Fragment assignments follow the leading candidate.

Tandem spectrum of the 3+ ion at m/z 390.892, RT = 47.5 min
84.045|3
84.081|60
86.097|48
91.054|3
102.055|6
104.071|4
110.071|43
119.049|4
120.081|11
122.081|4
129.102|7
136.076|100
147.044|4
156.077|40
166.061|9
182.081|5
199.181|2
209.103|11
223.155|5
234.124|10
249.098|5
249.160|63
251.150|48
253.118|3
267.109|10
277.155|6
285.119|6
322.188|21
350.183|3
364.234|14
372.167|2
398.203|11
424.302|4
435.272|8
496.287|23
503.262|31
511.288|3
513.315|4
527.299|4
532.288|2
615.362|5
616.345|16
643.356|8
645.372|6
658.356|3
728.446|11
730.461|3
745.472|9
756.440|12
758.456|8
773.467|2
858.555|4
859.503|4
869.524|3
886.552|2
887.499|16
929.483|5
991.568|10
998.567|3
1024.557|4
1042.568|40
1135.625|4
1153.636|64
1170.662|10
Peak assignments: imm(K-NH3) = 84.081 | imm(L/I) = 86.097 | imm(H) = 110.071 | y8 = 1042.568 | y1 = 156.077 | b4-NH3 = 496.287 | b6-NH3 = 756.440 | imm(F) = 120.081 | y3 = 398.203 | precursor = 1170.662 | y2-H2O = 267.109 | a6 = 745.472 | b5-NH3 = 643.356 | y2 = 285.119 | imm(E) = 102.055 | y7 = 929.483 | y8-H2O = 1024.557 | b4 = 513.315 | a7 = 858.555 | b7-NH3 = 869.524 | y5 = 658.356 | imm(E-H2O) = 84.045 | y4 = 511.288 | b8-NH3 = 998.567 | b7 = 886.552 | b6 = 773.467 | LRDF internal = 532.288
Proposed peptides:
#1 KLRDFLLEH: 98%
Calculated monoisotopic mass: 1169.6557 Da
Explained intensity: 42%
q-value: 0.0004
Neutral mass: 1169.654 Da
Stretches of unproven order: R3-D4

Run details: Species listed for the study: Homo sapiens and Human immunodeficiency virus 1. Conditions of this sample: strain: CD4.221-C*12:02; material: B lymphoblastoid cells; treatment: HIV-1 NL4-3 PolV472A infection; genotype: virus Pol V472A mutant; time: 3 days post infection; extract: HLA class I peptides (W6/32 immunoprecipitation); fraction: even fraction pool. The peptides went into the measurement without being digested by a protease. Recorded on Q Exactive HF.